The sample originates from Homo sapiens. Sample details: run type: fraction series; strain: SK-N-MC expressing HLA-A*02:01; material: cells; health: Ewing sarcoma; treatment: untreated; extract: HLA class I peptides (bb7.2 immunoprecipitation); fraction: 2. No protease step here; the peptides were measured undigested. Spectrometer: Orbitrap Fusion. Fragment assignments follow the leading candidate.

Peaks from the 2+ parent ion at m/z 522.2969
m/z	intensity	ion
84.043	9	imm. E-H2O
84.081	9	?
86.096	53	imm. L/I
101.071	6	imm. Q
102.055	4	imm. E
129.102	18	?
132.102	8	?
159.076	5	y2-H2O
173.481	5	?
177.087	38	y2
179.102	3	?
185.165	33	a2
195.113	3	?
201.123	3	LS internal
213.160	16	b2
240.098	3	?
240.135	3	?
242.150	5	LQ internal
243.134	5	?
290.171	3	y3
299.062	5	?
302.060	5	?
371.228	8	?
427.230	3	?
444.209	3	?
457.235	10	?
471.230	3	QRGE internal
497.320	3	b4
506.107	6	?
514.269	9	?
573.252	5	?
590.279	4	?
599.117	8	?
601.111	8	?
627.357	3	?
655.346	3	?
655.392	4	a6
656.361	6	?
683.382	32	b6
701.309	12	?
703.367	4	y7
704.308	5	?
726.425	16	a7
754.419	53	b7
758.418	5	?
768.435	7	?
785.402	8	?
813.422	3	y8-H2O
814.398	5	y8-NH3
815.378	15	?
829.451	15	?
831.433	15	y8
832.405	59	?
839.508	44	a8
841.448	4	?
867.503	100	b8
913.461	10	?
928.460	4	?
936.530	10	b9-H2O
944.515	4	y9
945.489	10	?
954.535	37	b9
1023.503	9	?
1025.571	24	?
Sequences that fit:
1. VLQRGEALSA: confident
Chemical formula: C44H78N14O15
Error: +2.0 ppm
Share of listed intensity explained: 61%
Backbone bonds with an ion: 8 of 9
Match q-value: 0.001
Species: Homo sapiens
Measured neutral mass: 1042.579 Da
Order taken from the database: G5-E6